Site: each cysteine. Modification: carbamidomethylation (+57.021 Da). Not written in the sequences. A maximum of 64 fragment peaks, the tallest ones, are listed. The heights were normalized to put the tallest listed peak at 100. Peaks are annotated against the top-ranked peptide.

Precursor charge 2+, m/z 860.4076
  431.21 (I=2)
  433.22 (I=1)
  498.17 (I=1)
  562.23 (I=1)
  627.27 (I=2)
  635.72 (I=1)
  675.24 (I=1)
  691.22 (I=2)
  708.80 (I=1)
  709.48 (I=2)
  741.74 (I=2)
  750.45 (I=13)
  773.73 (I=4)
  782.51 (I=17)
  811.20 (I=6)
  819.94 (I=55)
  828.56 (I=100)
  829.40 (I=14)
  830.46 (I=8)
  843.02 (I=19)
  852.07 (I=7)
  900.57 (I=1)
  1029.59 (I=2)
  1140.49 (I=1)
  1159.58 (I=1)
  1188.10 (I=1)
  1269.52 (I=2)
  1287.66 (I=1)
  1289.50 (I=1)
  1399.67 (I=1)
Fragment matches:
m/z 431.21: y3 +QQR
m/z 1029.59: y8
m/z 782.51: y12^2
m/z 691.22: b5
m/z 819.94: b6 +E
Proposed sequence: RM[Oxidation]EEEERLAEQQR
ID confidence: 99%
Runners-up: nothing close
Mods: oxidation on M2 | Formula: C67H114N24O27S | Theoretical neutral mass: 1718.8006 Da | Error: +0.0 ppm | Intensity explained: 29% | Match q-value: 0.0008 | From protein: Plectin (PLEC, Q15149) | Organism: Homo sapiens | Observed mass: 1718.801 Da | Stretches of unproven order: M2-E5, R7-E10, Q11-R13

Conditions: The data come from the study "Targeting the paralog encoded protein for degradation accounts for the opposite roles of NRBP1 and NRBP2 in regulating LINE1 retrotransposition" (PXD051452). The sample originates from Homo sapiens. Sample details: strain: MCF-7; material: cells; extract: immunoprecipitate, in-gel trypsin digest. Proteins were subjected to digestion with trypsin. Expect fragment mass errors of up to 0.5 m/z.